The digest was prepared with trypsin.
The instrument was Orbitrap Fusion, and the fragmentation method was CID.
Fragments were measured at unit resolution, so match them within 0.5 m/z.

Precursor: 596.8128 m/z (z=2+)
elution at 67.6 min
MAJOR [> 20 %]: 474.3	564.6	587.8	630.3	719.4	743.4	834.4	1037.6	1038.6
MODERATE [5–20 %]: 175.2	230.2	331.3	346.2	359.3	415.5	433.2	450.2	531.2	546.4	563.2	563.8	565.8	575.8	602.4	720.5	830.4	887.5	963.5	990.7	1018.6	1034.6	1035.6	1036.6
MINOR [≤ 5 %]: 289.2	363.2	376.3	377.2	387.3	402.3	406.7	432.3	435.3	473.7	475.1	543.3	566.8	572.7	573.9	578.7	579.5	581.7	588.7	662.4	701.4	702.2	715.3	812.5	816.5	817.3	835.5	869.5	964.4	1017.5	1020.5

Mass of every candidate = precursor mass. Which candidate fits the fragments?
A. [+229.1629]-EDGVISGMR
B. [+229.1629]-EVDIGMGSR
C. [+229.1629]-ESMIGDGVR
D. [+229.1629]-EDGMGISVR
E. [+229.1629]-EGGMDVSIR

A fits best. b and y ions matched to peaks: 16 for A, 6 for B, 5 for C, 9 for D and 8 for E.

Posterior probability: 0.99
Peaks accounted for: 175.2 (y1) | 289.2 (y2-NH3) | 331.3 (a1) | 346.2 (y3-NH3) | 359.3 (b1) | 363.2 (y3) | 432.3 (y4-H2O) | 433.2 (y4-NH3) | 450.2 (y4) | 474.3 (b2) | 475.1 (b2 isotope) | 531.2 (b3) | 563.2 (y5) | 587.8 (precursor-H2O++) | 602.4 (a4) | 630.3 (b4) | 662.4 (y6) | 701.4 (y7-H2O) | 719.4 (y7) | 720.5 (y7 isotope) | 743.4 (b5) | 812.5 (b6-H2O) | 816.5 (y8-H2O) | 830.4 (b6) | 834.4 (y8) | 835.5 (y8 isotope) | 869.5 (b7-H2O) | 887.5 (b7) | 1018.6 (b8)